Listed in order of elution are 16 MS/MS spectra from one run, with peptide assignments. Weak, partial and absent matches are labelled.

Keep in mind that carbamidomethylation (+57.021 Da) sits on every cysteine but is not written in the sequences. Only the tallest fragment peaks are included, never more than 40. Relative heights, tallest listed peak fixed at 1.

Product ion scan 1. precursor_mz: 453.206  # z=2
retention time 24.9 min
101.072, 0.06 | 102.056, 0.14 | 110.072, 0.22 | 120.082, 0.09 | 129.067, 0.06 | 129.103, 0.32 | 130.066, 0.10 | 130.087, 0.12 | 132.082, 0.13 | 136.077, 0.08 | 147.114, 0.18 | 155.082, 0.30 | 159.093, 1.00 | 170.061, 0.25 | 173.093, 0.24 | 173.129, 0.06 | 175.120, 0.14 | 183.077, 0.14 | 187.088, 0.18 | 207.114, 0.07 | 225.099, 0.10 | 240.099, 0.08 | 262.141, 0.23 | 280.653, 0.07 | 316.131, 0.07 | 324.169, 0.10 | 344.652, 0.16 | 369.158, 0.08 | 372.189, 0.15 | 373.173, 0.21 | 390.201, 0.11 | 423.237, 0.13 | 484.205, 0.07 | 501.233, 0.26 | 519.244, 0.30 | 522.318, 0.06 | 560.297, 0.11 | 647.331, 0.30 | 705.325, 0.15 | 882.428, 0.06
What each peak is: y1 at 147.114, y2 at 262.141, y3 at 390.201, y4 at 519.244, y5 at 705.325, y1-H2O at 129.103, y1-NH3 at 130.087, y3-H2O at 372.189, y3-NH3 at 373.173, y4-H2O at 501.233, y5-NH3 2+ at 344.652, b2-H2O at 183.077, b3-H2O at 369.158, a1 at 102.056, a2 at 173.093, internal-WE at 316.131, imm Q at 101.072, imm W at 159.093
Best candidate: EAWEQDK
Est. probability: 99%
Calculated mass: 904.3927 Da
Intensity explained: 59%
From protein: Mss51p (MSS51, A0A1D8PU44)

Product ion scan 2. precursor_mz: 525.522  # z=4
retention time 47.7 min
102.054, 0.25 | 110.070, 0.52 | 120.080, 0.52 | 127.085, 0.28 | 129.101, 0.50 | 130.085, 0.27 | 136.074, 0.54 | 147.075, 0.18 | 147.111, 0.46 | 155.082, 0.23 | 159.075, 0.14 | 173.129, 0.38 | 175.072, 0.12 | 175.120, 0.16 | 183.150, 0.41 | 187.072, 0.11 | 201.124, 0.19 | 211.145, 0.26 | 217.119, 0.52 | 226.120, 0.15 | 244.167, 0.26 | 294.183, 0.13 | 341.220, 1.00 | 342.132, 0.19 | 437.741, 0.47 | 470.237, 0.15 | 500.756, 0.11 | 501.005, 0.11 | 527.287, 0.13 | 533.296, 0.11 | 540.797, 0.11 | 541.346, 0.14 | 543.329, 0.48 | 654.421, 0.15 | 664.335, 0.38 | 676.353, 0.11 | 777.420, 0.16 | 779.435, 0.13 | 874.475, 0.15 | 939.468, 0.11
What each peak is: y1 at 147.111, y10 2+ at 540.797, y1-H2O at 129.101, y1-NH3 at 130.085, imm E at 102.054, imm H at 110.070
Best candidate: VPGEEDGVVHPNSQGHISIK
Est. probability: 60%
Also possible: another sequence or form (40%)
Probably co-isolated: SSPIMSVAEK (2+), giving b2 at 175.072, y5 at 533.296, y6 at 664.335, y7 at 777.420, y8 at 874.475

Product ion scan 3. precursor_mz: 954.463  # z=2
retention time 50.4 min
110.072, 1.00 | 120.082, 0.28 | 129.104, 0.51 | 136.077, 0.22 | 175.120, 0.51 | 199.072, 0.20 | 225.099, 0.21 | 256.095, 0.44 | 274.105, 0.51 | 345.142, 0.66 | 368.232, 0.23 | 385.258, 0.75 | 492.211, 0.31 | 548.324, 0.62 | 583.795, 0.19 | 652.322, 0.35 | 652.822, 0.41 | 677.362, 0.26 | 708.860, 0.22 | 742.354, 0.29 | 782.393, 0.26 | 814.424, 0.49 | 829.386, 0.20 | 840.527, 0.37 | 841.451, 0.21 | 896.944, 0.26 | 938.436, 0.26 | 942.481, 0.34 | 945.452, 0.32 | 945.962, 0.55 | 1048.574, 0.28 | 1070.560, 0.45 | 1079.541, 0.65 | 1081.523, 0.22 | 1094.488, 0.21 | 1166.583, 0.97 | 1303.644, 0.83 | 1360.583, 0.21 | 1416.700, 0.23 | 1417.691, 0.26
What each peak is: y1 at 175.120, y3 at 385.258, y4 at 548.324, y5 at 677.362, y6 at 814.424, y7 at 942.481, y8 at 1079.541, y9 at 1166.583, y9 2+ at 583.795, y10 at 1303.644, y10 2+ at 652.322, y11 at 1416.700, y11 2+ at 708.860, y12 2+ at 782.393, y15 2+ at 896.944, b3 at 274.105, b4 at 345.142, b5 at 492.211, b7 at 742.354, b8 at 829.386, b10 at 1094.488, b12 at 1360.583, y3-NH3 at 368.232, b2-H2O at 199.072, b3-H2O at 256.095, p-H2O 2+ at 945.452, p-NH3 2+ at 945.962, internal-HS at 225.099, imm H at 110.072, imm F at 120.082, imm Y at 136.077, y10 2+ M+1 at 652.822
Best candidate: DTGAFLHSHQHEYPLR
Est. probability: 99%
Calculated mass: 1906.9074 Da
Intensity explained: 84%
From protein: Dolichyl-phosphate-mannose--protein mannosyltransferase 4 (PMT4, Q59X23)

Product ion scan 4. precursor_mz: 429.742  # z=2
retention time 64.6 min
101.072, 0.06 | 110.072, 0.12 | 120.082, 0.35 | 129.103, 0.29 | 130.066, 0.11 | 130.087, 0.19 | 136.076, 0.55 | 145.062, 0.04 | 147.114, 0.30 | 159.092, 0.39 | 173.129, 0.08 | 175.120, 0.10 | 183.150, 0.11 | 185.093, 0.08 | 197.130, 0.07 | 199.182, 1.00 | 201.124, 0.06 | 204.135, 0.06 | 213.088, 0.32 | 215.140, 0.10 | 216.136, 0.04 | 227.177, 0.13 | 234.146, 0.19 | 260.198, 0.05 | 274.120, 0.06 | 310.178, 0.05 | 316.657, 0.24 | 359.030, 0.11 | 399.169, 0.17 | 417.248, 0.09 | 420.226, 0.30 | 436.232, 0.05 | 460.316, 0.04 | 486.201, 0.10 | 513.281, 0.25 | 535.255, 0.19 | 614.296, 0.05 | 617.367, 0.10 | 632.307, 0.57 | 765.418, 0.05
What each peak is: y1 at 147.114, y2 at 234.146, y3 at 420.226, y4 at 535.255, y5 at 632.307, y5 2+ at 316.657, b2 at 227.177, y1-H2O at 129.103, y1-NH3 at 130.087, y2-H2O at 216.136, y5-H2O at 614.296, a2 at 199.182, internal-PD-CO at 185.093, internal-PD at 213.088, internal-WS at 274.120, internal-PDW at 399.169, internal-PDWS at 486.201, imm W at 159.092
Best candidate: LIPDWSK
Est. probability: 99%
Calculated mass: 857.4647 Da
Intensity explained: 64%
From protein: Succinate dehydrogenase [ubiquinone] cytochrome b small subunit (SDH4, Q5AJZ8)

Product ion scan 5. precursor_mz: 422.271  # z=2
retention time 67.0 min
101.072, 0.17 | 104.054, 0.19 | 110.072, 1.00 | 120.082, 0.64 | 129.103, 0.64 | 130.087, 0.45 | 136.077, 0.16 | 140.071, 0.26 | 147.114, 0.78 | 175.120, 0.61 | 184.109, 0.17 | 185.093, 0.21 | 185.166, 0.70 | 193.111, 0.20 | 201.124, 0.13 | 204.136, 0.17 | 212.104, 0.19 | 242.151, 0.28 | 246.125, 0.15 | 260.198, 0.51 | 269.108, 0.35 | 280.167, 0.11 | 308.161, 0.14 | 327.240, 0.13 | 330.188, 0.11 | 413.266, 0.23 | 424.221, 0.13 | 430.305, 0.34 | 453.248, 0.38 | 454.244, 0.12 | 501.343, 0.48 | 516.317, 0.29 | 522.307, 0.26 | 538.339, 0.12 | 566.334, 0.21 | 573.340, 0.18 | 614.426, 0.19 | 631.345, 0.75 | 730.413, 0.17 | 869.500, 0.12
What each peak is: y1 at 147.114, y2 at 260.198, y4 at 430.305, y5 at 501.343, y6 at 614.426, y1-H2O at 129.103, y1-NH3 at 130.087, b2-H2O at 212.104, b5-H2O at 453.248, b6-H2O at 566.334, a1 at 101.072, p-H2O 2+ at 413.266, internal-LAG at 242.151
Best candidate: QTLAGILK
Est. probability: 99%
Calculated mass: 842.5226 Da
Intensity explained: 39%
From protein: Signal recognition particle receptor subunit alpha homolog (SRP101, A0A1D8PP06)

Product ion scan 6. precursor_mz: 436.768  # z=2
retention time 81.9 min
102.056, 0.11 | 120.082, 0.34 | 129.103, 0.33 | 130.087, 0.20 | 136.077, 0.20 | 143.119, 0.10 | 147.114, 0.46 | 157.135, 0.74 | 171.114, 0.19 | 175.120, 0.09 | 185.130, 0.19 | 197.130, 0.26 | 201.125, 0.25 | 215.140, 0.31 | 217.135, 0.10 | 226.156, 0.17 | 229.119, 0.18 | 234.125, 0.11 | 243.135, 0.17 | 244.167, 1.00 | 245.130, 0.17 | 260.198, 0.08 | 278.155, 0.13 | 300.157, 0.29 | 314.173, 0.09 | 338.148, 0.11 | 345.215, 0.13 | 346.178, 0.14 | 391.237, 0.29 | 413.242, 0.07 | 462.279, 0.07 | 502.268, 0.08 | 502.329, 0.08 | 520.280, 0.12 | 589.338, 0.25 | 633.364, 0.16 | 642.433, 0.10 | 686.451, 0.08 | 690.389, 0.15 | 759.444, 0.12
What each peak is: y1 at 147.114, y2 at 244.167, y3 at 345.215, y5 at 589.338, y7 at 759.444, b2 at 171.114, y1-H2O at 129.103, y1-NH3 at 130.087, y2-H2O at 226.156, a2 at 143.119, internal-PFT at 346.178, imm F at 120.082
Best candidate: IGLPFTPK
Est. probability: 99%
Calculated mass: 871.5167 Da
Intensity explained: 42%
From protein: Mitochondrial 54S ribosomal protein YmL16 (MRPL6, A0A1D8PRP9)

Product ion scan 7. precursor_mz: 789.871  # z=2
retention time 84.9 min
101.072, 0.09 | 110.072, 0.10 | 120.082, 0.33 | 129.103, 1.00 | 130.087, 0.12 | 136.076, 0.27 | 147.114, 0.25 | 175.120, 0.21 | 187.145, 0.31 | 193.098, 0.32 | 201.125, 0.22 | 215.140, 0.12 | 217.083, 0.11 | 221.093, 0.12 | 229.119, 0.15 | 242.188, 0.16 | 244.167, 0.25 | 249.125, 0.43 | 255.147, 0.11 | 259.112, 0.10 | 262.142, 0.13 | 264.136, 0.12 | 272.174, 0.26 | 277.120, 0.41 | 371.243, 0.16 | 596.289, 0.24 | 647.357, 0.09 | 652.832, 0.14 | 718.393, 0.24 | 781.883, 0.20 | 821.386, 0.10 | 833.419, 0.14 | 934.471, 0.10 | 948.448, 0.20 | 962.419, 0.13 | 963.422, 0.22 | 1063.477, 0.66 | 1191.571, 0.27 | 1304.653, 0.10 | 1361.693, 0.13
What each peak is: y1 at 147.114, y2 at 262.142, b2 at 221.093, y1-H2O at 129.103, y1-NH3 at 130.087, a2 at 193.098, imm F at 120.082, imm Y at 136.076
Best candidate: GYSEELKESFFDK
Est. probability: 90%
Calculated mass: 1577.7250 Da
Intensity explained: 29%
From protein: Carboxylic ester hydrolase (CAALFM_C203140CA, A0A1D8PGT1)

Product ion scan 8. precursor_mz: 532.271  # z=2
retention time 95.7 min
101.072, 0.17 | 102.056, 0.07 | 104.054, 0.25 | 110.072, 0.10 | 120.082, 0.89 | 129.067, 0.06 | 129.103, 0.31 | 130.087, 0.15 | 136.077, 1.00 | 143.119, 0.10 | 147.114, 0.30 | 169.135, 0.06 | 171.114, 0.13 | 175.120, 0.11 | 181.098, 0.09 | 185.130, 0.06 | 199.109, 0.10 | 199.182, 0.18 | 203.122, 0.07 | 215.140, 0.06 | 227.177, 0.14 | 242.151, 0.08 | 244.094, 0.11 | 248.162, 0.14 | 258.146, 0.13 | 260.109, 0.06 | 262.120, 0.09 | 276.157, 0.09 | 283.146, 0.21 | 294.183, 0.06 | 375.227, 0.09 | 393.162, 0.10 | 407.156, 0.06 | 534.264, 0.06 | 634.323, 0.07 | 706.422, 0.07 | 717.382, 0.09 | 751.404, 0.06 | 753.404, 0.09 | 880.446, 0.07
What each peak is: y1 at 147.114, y2 at 248.162, y6 at 753.404, y1-H2O at 129.103, y1-NH3 at 130.087, a2 at 283.146, internal-IT at 215.140, internal-NF at 262.120, internal-NFM at 393.162, imm M at 104.054, imm F at 120.082, imm Y at 136.077
Best candidate: FYNFMITK
Est. probability: 90%
Calculated mass: 1062.5208 Da
Intensity explained: 59%
From protein: Ribonuclease P (RPM2, A0A1D8PDF0)

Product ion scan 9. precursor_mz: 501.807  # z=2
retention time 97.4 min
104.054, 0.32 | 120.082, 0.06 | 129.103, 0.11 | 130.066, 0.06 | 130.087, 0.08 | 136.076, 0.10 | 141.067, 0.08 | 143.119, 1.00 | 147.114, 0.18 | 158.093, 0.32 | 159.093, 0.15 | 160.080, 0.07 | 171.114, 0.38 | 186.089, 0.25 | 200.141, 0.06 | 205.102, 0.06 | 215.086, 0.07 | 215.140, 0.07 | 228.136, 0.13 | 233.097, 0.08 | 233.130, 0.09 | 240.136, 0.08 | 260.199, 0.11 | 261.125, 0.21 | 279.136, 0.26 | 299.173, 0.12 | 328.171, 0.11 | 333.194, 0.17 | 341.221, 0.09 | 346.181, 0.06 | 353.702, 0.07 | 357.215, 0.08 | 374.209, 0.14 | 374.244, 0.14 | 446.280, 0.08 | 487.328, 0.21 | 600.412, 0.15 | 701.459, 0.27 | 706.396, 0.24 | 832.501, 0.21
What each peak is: y1 at 147.114, y2 at 260.199, y3 at 374.244, y4 at 487.328, y5 at 600.412, y6 at 701.459, y7 at 832.501, b2 at 171.114, y1-H2O at 129.103, y1-NH3 at 130.087, y3-NH3 at 357.215, a2 at 143.119, internal-LN-CO at 200.141, internal-MT-CO at 205.102, internal-MT-H2O at 215.086, internal-TI at 215.140, internal-LN at 228.136, internal-MT at 233.097, internal-MTI-H2O at 328.171, internal-ILN at 341.221, internal-MTI at 346.181, imm M at 104.054
Best candidate: AVMTILNLK
Est. probability: 99%
Calculated mass: 1001.5943 Da
Intensity explained: 61%
From protein: Mitochondrial 37S ribosomal protein MRPS28 (CAALFM_CR01370CA, A0A1D8PRY0)

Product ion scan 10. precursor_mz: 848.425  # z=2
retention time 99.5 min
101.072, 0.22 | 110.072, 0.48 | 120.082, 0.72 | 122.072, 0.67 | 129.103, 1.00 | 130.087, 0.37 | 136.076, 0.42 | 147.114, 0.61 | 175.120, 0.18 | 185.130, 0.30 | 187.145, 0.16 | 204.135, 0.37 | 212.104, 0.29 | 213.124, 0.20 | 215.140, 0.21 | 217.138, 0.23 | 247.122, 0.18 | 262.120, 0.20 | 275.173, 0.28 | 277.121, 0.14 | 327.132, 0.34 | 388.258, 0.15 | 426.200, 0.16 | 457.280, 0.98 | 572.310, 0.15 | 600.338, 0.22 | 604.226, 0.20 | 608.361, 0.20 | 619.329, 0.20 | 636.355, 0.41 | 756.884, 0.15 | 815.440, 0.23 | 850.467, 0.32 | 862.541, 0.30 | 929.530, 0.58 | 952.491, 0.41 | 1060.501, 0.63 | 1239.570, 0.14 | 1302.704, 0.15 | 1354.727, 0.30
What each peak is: y1 at 147.114, y4 at 457.280, y5 at 572.310, y9 at 1060.501, b5 at 636.355, b10 at 1239.570, y1-H2O at 129.103, y1-NH3 at 130.087, b5-NH3 at 619.329, a5 at 608.361, internal-DPN at 327.132, internal-DPNV at 426.200, internal-PEFDD at 604.226, imm F at 120.082
Best candidate: KFFNVPEFDDPNVK
Est. probability: 90%
Calculated mass: 1694.8304 Da
Intensity explained: 45%
From protein: Pyrimidine-specific carbamoyl phosphate synthase-aspartate carbamoyl transferase (URA2, A0A1D8PTD1)

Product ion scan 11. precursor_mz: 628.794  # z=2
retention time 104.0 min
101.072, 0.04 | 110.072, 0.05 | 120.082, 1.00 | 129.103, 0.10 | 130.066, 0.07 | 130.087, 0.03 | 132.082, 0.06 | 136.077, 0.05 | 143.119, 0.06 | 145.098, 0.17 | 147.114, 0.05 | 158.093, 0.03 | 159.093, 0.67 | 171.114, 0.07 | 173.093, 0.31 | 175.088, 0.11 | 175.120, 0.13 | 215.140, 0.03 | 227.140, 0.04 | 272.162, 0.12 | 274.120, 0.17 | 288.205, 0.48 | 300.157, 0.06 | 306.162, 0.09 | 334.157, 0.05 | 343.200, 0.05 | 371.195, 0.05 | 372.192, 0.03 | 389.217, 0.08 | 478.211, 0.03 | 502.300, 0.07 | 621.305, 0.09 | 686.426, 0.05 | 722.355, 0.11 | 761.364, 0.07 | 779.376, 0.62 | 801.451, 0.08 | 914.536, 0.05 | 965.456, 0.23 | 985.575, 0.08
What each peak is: y1 at 175.120, y2 at 288.205, y5 at 621.305, y6 at 722.355, y7 at 779.376, y8 at 965.456, b4 at 478.211, y1-NH3 at 158.093, y7-H2O at 761.364, b3-H2O at 274.120, internal-FW-CO at 306.162, internal-FW at 334.157, imm F at 120.082, imm W at 159.093
Best candidate: GSFWGTSMDLR
Est. probability: 99%
Calculated mass: 1255.5656 Da
Intensity explained: 66%
From protein: Adh5p (ADH5, A0A1D8PS45)
Probably co-isolated: TAVALDAILNQK (2+), giving y1 at 147.114, b2 at 173.093, b3 at 272.162, b4 at 343.200, y3 at 389.217, y4 at 502.300, y6 at 686.426, y7 at 801.451, y8 at 914.536, y9 at 985.575

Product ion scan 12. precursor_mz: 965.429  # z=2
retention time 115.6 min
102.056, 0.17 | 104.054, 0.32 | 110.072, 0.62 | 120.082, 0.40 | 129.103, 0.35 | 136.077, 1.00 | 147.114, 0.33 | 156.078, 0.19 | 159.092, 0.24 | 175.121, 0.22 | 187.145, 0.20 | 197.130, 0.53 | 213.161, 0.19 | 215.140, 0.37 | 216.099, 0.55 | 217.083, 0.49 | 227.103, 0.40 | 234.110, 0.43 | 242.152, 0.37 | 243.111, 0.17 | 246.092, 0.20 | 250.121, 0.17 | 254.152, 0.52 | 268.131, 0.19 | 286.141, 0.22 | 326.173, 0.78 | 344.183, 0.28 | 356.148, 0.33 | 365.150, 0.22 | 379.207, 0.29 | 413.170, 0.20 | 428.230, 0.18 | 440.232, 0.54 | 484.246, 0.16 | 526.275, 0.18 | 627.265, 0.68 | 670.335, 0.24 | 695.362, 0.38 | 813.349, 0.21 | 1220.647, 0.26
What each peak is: y2 at 234.110, y3 at 365.150, y7 at 813.349, b2 at 215.140, b3 at 344.183, y1-H2O at 102.056, y2-H2O at 216.099, y2-NH3 at 217.083, b2-H2O at 197.130, b3-H2O at 326.173, a2 at 187.145, internal-PE at 227.103, internal-MN at 246.092, internal-EGV-H2O at 268.131, internal-EGV at 286.141, internal-PEE at 356.148, internal-PEEG at 413.170, internal-PEEGVD at 627.265, imm M at 104.054, imm F at 120.082, imm Y at 136.077
Best candidate: ITEFPEEGVDPSTYMNT
Est. probability: 90%
Calculated mass: 1928.8350 Da
Intensity explained: 59%
From protein: ATP-dependent RNA helicase SUB2 (SUB2, A0A1D8PKZ3)

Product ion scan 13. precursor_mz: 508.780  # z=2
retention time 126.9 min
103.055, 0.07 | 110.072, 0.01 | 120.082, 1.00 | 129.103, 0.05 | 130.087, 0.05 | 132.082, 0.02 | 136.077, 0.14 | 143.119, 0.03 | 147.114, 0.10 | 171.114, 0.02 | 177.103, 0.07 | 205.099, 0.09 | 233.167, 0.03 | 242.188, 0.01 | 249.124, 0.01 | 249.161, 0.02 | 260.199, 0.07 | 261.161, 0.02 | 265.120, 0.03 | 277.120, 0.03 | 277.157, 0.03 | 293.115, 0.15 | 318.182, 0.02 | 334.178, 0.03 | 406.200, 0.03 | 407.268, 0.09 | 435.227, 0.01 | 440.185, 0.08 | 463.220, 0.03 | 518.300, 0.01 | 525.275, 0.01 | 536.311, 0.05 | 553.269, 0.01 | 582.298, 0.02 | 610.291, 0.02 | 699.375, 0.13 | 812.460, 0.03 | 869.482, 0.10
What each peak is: y1 at 147.114, y2 at 260.199, y3 at 407.268, y4 at 536.311, y5 at 699.375, y6 at 812.460, y7 at 869.482, b2 at 205.099, b3 at 318.182, b5 at 610.291, y1-H2O at 129.103, y1-NH3 at 130.087, y2-H2O at 242.188, y4-H2O at 518.300, a2 at 177.103, a5 at 582.298, internal-GI-CO at 143.119, internal-GI at 171.114, internal-FL-CO at 233.167, internal-EF-CO at 249.124, internal-IY-CO at 249.161, internal-FL at 261.161, internal-YE-CO at 265.120, internal-EF at 277.120, internal-IY at 277.157, internal-YE at 293.115, internal-GIY at 334.178, internal-IYE at 406.200, internal-YEF at 440.185, internal-GIYE at 463.220, internal-IYEF at 553.269, imm F at 120.082, imm Y at 136.077
Best candidate: FGIYEFLK
Est. probability: 99%
Calculated mass: 1015.5379 Da
Intensity explained: 96%
From protein: Mitochondrial thiamine pyrophosphate carrier 1 (CAALFM_C603390WA, A0A1D8PQ62)

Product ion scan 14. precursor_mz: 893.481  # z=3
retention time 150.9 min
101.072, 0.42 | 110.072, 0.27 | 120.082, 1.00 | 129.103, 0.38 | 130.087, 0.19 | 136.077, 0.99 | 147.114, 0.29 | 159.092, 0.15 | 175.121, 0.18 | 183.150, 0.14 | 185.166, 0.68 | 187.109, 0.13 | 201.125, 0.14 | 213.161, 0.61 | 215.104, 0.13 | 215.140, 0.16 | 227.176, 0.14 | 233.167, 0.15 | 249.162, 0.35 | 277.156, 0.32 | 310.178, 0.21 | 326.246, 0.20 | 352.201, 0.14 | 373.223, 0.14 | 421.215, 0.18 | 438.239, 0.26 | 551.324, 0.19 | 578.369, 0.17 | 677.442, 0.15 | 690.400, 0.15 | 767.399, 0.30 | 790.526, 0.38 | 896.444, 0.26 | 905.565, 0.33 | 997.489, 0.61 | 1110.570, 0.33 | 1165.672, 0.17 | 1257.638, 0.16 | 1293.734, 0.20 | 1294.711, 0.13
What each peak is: y1 at 147.114, y2 at 310.178, y3 at 438.239, y4 at 551.324, y6 at 767.399, y7 at 896.444, y8 at 997.489, y9 at 1110.570, y10 at 1257.638, b2 at 213.161, b3 at 326.246, b6 at 677.442, b7 at 790.526, b10 at 1165.672, b11 at 1293.734, y1-H2O at 129.103, y1-NH3 at 130.087, y3-NH3 at 421.215, a2 at 185.166, internal-LT at 215.140, internal-LL at 227.176, internal-LTH at 352.201, imm Q at 101.072, imm H at 110.072, imm F at 120.082, imm Y at 136.077
Best candidate: LVLLTHLPDYQQFLTETDIQYK
Est. probability: 99%
Calculated mass: 2677.4003 Da
Intensity explained: 77%
From protein: Cex1p (CEX1, A0A1D8PS67)

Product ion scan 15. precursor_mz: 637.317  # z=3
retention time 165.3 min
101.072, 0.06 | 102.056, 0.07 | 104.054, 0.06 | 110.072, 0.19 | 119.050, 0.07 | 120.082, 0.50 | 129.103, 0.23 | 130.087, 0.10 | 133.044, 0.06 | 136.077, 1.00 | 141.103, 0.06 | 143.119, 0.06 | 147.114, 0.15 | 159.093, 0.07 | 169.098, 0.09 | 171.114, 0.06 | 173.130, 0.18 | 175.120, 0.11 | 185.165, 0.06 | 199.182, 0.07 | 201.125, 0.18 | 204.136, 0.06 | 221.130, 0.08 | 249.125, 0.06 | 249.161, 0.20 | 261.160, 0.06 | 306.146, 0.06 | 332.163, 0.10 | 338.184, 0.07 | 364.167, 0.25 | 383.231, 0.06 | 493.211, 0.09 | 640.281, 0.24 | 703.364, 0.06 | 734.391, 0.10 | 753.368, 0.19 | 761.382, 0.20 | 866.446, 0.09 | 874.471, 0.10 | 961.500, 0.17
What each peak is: y1 at 147.114, y2 at 204.136, y3 at 364.167, y4 at 493.211, y5 at 640.281, y6 at 753.368, y7 at 866.446, y1-H2O at 129.103, y1-NH3 at 130.087, a2 at 249.161, internal-PA-CO at 141.103, internal-PA at 169.098, internal-TF-CO at 221.130, internal-TF at 249.125, internal-LF at 261.160, internal-TFG at 306.146, internal-PAY at 332.163, imm E at 102.056, imm M at 104.054, imm F at 120.082, imm C(cam) at 133.044, imm Y at 136.077
Best candidate: YLTFGMPAYILFECGK
Est. probability: 90%
Calculated mass: 1908.9154 Da
Intensity explained: 67%
From protein: Ethionine resistance-conferring protein 1 (CAALFM_C703590CA, Q59R29)

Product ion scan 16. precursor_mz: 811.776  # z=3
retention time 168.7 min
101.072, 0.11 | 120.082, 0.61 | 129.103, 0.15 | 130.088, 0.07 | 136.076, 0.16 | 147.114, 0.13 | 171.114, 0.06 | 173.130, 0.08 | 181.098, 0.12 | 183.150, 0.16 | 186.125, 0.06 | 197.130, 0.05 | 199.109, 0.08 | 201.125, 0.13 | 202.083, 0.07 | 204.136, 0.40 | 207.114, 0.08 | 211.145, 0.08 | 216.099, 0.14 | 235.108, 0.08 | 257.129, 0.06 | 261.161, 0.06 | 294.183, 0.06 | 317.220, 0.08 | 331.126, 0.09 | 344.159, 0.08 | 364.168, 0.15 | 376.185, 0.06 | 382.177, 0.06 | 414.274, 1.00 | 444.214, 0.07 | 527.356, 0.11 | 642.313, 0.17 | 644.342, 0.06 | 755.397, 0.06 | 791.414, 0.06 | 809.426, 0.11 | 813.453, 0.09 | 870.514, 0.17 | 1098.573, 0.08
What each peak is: y1 at 147.114, y2 at 204.136, y3 at 317.220, y4 at 414.274, y5 at 527.356, y8 at 870.514, b2 at 235.108, b3 at 382.177, b7 at 809.426, y1-H2O at 129.103, y1-NH3 at 130.088, y2-H2O at 186.125, b3-H2O at 364.168, b7-H2O at 791.414, a2 at 207.114, internal-IG at 171.114, internal-LS-CO at 173.130, internal-PT-H2O at 181.098, internal-IP-CO at 183.150, internal-PT at 199.109, internal-LS at 201.125, internal-SN at 202.083, internal-IP at 211.145, internal-SQ at 216.099, internal-QQ at 257.129, internal-FL at 261.161, internal-SQD at 331.126, internal-SQQ at 344.159, internal-LSQD at 444.214, internal-PTLSQD at 642.313, imm Q at 101.072, imm F at 120.082
Best candidate: FSFLSNIPTLSQDISQQIPIGK
Est. probability: 90%
Calculated mass: 2432.2951 Da
Intensity explained: 89%
From protein: 3-hydroxy-3-methylglutaryl coenzyme A reductase (FOB64_006428, A0A8H6BS91)

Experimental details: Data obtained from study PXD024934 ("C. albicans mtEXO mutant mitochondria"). The origin of the sample is Candida albicans. Conditions of this sample: material: isolated mitochondria; extract: FASP trypsin digest. Cleaved with trypsin. Peptides were fragmented with HCD and the spectra were recorded on LTQ Orbitrap Elite.